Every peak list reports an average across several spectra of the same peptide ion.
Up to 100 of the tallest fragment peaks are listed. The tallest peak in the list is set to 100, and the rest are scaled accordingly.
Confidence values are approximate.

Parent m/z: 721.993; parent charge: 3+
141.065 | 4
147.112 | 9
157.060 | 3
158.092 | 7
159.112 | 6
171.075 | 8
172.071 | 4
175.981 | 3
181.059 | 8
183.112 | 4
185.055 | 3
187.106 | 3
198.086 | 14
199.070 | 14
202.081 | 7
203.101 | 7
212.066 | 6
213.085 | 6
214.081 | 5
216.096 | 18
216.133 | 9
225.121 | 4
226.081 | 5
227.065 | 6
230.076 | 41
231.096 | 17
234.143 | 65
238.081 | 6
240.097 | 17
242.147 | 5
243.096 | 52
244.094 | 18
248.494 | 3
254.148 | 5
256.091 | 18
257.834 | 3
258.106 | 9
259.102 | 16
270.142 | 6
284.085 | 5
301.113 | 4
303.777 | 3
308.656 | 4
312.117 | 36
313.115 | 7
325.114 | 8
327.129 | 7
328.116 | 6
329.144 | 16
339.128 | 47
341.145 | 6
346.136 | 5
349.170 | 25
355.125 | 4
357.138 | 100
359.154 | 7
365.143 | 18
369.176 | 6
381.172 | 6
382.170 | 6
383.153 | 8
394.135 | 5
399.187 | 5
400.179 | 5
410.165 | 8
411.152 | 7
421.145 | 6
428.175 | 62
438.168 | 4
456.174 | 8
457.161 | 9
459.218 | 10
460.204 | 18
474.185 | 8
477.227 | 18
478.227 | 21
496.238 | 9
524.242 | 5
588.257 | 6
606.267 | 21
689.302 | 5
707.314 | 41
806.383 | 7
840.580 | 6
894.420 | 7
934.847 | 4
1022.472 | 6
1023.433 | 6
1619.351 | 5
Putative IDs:
#1 V[Formyl]DNALQSGNSQESVTEQDSK 99%
Mods: formylation on V1 | Stretches of unproven order: V1-D2, L5-S13
Peak assignments: 357.14 is b3; 234.14 is y2; 428.18 is b4; 243.10 is b2; 339.13 is b3-H2O; 230.08 is int DN; 707.31 is y6; 349.17 is y3; 606.27 is y5; 460.20 is y4-NH3; 216.10 is int QS; 477.23 is y4; 244.09 is int QD; 240.10 is int QE-H2O; 231.10 is int TE; 259.10 is int SGN; 329.14 is a3; 198.09 is int QS-H2O; 459.22 is y4-H2O; 216.13 is y2-H2O; 258.11 is int QE; 147.11 is y1; 474.19 is int TEQD; 410.17 is b4-H2O; 202.08 is int NS; 411.15 is b4-NH3; 359.15 is int TEQ; 203.10 is int TE-CO; 806.38 is y7; 159.11 is int SV-CO; 588.26 is y5-H2O; 213.09 is int TE-H2O; 341.15 is int TEQ-H2O; 689.30 is y6-H2O; 242.15 is int LQ; 400.18 is a4; 346.14 is int SGNS; 172.07 is int GN; 301.11 is int DNA; 187.11 is int SV

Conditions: MS/MS fragmentation: HCD.